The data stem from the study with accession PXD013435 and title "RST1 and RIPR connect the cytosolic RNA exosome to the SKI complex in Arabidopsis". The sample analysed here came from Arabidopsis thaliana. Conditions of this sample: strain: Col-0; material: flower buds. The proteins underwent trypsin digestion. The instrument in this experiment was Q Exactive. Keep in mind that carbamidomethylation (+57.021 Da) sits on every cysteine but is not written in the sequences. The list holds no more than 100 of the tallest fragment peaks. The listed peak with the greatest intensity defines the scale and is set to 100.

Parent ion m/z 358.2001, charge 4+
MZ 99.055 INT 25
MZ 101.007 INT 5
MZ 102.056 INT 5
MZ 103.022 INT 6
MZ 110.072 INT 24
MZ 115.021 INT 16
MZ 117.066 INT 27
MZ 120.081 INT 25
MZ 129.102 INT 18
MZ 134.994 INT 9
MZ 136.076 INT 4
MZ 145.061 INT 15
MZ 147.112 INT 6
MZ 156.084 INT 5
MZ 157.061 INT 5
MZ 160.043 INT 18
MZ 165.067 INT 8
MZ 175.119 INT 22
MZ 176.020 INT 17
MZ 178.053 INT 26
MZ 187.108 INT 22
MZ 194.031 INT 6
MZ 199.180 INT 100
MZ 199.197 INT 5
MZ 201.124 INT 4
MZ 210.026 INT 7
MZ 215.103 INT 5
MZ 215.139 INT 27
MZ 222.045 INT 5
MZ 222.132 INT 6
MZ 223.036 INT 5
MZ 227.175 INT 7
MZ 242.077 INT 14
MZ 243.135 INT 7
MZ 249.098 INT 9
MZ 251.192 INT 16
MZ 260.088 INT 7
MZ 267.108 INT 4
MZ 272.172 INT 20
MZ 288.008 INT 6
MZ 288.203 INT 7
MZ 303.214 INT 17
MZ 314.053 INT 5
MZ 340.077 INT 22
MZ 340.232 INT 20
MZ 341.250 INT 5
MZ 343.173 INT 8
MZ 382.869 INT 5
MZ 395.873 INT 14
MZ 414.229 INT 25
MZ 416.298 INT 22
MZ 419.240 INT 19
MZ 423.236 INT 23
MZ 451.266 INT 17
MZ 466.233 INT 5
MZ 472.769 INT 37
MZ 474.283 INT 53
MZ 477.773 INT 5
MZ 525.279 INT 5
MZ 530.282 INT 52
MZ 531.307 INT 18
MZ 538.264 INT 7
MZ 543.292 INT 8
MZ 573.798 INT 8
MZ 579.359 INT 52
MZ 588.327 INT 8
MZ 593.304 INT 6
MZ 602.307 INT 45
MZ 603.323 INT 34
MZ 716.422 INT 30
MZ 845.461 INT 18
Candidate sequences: {"LIGSDVEHYIRK": "99%"}
Chemical formula: C64H104N18O19
Monoisotopic mass: 1428.7725 Da
Mass error: -0.9 ppm
Intensity explained: 52%
Precursor neutral mass: 1428.771 Da
Annotation:
147.112,y1
303.214,y2
416.298,y3
579.359,y4
716.422,y5
845.461,y6
423.236,y6++
472.769,y7++
530.282,y8++
573.798,y9++
382.869,y9+++
602.307,y10++
227.175,b2
129.102,y1-H2O
414.229,y6-H2O++
593.304,y10-H2O++
199.180,a2
117.066,internal GS-CO
145.061,internal GS
187.108,internal DV-CO
215.103,internal DV
242.077,internal GSD-H2O
249.098,internal EH-H2O
260.088,internal GSD
267.108,internal EH
102.056,immonium E
110.072,immonium H
136.076,immonium Y